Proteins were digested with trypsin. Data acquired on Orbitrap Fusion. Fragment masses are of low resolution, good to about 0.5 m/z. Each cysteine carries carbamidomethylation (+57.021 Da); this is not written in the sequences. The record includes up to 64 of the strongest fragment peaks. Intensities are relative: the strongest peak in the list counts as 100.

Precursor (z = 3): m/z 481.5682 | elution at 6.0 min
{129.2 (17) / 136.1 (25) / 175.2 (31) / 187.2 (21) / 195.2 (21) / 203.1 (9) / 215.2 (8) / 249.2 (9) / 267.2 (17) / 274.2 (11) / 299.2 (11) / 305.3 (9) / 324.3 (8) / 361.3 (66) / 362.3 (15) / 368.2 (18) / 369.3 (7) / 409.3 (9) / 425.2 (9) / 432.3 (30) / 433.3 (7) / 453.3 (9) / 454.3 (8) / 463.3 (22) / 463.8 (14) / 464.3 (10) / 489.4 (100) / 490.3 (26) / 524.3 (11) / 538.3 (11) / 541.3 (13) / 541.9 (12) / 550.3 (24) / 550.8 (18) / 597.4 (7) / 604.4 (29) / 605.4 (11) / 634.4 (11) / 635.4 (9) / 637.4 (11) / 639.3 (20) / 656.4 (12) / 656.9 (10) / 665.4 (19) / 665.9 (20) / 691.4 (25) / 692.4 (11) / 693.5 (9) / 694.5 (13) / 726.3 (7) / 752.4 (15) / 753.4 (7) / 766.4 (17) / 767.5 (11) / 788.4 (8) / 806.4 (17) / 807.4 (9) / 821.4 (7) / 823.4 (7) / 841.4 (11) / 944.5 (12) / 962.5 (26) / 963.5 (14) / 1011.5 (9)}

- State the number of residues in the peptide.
  14 residues.

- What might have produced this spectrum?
  ITEHGVDSDGASVR - confident, 99%

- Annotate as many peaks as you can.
  y1 at 175.2, a2 at 187.2, b2 at 215.2, y2 at 274.2, y3 at 361.3, y3 13C at 362.3, y4 at 432.3, y4 13C at 433.3, y9 2+ or a4 at 453.3, b4-H2O at 463.3, y5 at 489.4, y5 13C at 490.3, b5 at 538.3, y11 2+ at 550.3, y6 at 604.4, y6 13C at 605.4, b6 at 637.4, y13 2+ at 665.4, y7 at 691.4, y7 13C at 692.4, b7 at 752.4, b7 13C at 753.4, y8 at 806.4, y8 13C at 807.4, b8-H2O at 821.4, y10 at 962.5, y10 13C at 963.5, b10 at 1011.5

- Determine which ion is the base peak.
  At m/z 489.4 the ion is y5, which denotes the last 5 residues (GASVR), charge 1+.

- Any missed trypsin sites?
  Count: 0.